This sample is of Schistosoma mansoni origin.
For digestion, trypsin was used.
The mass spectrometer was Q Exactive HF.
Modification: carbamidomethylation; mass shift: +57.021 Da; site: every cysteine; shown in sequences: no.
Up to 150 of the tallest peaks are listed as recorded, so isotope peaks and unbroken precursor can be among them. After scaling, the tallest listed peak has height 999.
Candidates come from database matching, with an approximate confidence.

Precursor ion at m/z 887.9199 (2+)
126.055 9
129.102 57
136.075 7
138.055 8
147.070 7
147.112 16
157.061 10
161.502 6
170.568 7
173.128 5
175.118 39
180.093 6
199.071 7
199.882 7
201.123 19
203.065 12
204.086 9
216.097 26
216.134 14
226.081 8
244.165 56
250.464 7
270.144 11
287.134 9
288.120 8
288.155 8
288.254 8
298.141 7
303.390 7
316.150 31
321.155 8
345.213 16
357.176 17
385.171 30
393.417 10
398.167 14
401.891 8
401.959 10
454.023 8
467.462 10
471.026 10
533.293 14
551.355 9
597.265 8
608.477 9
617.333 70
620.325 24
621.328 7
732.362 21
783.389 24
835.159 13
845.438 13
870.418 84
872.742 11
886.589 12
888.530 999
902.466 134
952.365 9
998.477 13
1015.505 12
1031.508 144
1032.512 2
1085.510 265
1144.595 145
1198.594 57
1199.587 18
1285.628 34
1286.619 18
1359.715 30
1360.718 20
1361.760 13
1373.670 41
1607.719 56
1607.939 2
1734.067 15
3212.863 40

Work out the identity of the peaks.
- y1 +K, 147.112
- y2 +P, 244.165
- y3 +T, 345.213
- y5 +ST, 533.293
- y6 +S, 620.325
- y7 +Y, 783.389
- y8 +S, 870.418
- y9 +Q, 998.477
- y10 +S, 1085.510
- y11 +I, 1198.594
- y12 +S, 1285.628
- b2 +SD, 203.065
- b3 +L, 316.150
- y1-H2O, 129.102
- b3-H2O, 298.141
- b4-H2O, 385.171
- a3, 288.155
- Y immonium, 136.075
- y6 13C, 621.328

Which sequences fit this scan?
{"SDLSSSISQSYSSTTPK": 0.99}